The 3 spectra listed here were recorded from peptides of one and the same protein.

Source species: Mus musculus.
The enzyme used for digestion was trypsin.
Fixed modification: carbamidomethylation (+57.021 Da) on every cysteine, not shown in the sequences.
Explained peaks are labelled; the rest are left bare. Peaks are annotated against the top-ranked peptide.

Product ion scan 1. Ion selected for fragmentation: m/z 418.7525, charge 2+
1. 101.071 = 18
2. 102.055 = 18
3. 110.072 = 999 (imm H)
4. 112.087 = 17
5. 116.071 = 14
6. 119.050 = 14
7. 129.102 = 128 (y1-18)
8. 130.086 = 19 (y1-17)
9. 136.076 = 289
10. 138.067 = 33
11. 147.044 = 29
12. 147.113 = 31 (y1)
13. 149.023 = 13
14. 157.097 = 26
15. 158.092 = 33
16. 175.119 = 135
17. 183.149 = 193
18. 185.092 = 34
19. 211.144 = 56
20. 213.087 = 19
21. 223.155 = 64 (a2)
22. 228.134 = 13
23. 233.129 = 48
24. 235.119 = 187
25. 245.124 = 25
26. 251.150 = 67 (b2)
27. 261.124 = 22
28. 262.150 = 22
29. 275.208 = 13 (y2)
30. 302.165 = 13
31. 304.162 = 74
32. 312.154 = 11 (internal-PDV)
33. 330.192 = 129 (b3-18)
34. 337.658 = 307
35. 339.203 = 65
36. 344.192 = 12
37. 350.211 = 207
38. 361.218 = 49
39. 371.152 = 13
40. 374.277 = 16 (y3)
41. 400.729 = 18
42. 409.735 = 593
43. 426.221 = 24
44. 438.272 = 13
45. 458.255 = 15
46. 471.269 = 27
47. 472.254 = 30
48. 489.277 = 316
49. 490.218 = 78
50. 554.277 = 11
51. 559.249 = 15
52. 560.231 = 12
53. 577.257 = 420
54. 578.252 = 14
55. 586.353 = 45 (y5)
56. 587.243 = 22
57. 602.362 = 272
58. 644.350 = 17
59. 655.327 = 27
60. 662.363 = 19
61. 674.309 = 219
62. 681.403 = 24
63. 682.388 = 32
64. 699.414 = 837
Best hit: HLPDVKK
How sure: good
Further peaks fit a co-eluting peptide: HPIQVSR, 2+, precursor 418.74. Ions: y1 175.12, b2 235.12, y2 262.15, y3 361.22, y4 489.28, y5 602.36, b6 662.36, y6 699.41

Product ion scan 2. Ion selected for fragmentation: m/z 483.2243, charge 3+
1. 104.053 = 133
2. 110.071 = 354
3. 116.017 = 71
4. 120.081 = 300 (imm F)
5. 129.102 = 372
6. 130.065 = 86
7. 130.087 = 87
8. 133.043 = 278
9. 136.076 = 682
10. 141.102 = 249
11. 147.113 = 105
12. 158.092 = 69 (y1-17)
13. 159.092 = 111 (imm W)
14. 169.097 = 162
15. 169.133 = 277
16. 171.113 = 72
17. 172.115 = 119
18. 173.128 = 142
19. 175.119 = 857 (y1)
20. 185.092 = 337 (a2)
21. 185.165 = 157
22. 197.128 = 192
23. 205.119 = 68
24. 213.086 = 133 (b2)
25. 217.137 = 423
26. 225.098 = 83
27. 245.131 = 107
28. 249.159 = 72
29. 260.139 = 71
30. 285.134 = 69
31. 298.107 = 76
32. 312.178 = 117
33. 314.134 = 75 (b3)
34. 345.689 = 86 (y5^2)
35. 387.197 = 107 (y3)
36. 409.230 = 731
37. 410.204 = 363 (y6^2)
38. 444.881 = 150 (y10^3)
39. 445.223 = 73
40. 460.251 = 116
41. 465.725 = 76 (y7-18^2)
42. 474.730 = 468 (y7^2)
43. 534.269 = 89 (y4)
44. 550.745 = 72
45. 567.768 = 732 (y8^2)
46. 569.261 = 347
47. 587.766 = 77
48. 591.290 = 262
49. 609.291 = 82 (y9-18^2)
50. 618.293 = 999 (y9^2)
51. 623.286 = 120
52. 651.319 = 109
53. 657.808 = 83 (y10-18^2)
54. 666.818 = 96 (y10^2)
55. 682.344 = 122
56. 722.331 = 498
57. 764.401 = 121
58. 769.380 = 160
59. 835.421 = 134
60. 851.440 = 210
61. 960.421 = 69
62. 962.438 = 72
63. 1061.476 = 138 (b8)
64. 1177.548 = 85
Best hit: DPTWEERFPDR
How sure: firm
Further peaks fit a co-eluting peptide: APVIFSHSSAYSLCPHR, 4+, precursor 482.99. Ions: b2 169.10, y2 312.18, y3 409.23, y4 569.26, y5 682.34, y6 769.38, y10 1177.55

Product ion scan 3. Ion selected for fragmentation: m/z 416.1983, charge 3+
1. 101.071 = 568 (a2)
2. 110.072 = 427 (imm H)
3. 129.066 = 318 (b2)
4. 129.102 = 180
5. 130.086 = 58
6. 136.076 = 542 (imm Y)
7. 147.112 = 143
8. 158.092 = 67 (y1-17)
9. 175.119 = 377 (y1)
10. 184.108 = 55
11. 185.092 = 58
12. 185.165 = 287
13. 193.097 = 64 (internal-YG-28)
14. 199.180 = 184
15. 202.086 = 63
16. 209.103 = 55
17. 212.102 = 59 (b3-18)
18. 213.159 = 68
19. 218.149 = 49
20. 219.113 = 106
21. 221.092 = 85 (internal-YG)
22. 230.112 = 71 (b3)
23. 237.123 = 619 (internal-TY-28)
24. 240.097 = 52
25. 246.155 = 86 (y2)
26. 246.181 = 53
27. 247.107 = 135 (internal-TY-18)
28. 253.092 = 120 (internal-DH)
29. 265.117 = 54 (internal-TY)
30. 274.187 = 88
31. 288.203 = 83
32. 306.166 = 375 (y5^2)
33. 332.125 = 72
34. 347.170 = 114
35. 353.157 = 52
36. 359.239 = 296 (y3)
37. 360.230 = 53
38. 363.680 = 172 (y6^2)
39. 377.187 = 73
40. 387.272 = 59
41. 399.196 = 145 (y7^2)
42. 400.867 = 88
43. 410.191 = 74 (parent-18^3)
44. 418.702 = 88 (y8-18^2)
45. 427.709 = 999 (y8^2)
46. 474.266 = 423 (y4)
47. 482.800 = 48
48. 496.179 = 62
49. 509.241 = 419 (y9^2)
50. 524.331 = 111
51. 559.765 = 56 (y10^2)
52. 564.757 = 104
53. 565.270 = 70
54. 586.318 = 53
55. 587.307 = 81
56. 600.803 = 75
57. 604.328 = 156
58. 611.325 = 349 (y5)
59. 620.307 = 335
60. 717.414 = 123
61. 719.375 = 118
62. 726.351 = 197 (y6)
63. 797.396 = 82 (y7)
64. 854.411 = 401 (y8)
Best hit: GATYGADHDLAR
How sure: firm

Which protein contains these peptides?
All-trans-retinol 13,14-reductase (Retsat, Q64FW2).

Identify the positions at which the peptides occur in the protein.
HLPDVKK (369-375), DPTWEERFPDR (446-456), GATYGADHDLAR (531-542).

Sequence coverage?
The protein has 609 residues and they cover 30 of them (5%).